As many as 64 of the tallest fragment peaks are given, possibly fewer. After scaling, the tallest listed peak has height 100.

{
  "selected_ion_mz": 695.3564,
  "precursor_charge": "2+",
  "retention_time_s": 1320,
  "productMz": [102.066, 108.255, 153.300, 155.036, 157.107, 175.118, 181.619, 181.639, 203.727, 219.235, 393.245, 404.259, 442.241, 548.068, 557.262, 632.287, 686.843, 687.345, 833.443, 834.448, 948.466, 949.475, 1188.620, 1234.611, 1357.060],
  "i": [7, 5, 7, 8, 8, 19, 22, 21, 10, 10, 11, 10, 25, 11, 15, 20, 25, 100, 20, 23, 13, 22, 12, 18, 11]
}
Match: RVADDNSVSVTAR
Probability: 90%
Could also be: nothing close
PTMs: none
Chemical formula: C55H96N20O22
Precursor mass error: -1.8 ppm
Share of listed intensity explained: 28%
Backbone bonds with an ion: 3 of 12
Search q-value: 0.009
Fragment matches: 157.11: y1-18, 175.12: y1, 442.24: b4, 557.26: b5, 686.84: prec-17^2+, 833.44: y8, 948.47: y9

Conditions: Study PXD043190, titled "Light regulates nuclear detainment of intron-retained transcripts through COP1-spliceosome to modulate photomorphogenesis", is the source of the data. organism=Arabidopsis thaliana. Experimental condition: genotype: DCS3 overexpression (HA tag); treatment: immunoprecipitation bait DCS3 (HA tag). Digestion of the proteins employed trypsin. Acquired on Orbitrap Fusion with HCD.